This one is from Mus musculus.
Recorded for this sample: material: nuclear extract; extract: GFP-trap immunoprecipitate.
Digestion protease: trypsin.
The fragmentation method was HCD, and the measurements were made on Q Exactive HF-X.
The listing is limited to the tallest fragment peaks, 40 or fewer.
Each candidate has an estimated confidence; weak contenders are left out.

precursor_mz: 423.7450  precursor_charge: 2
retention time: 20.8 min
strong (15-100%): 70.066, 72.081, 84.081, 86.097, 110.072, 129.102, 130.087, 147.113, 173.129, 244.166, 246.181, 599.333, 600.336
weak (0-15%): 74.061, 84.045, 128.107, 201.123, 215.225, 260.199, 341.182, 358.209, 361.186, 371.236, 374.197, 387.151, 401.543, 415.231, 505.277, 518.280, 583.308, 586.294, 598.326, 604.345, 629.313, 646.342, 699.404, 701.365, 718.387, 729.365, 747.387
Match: KNVFNPK
Reliability: 0.99
Molecular formula: C39H63N11O10 | Calculated monoisotopic mass: 845.4759 Da | Explained intensity: 63% | Backbone bonds with an ion: 6 of 6 | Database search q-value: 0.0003 | From protein: SWI/SNF-related matrix-associated actin-dependent regulator of chromatin subfamily A containing DEAD/H box 1 (Smarcad1, Q04692) | Taxon: Mus musculus | Stretches of unproven order: none
Peaks accounted for: 84.081 K-NH3 immonium, 129.102 y1-H2O, 72.081 V immonium, 147.113 y1, 70.066 P immonium, 244.166 y2, 130.087 y1-NH3, 718.387 y6, 505.277 y4, 415.231 p-NH3(2+), 604.345 y5, 358.209 y3, 361.186 int(NVF), 341.182 y3-NH3, 586.294 b5-NH3, 701.365 y6-NH3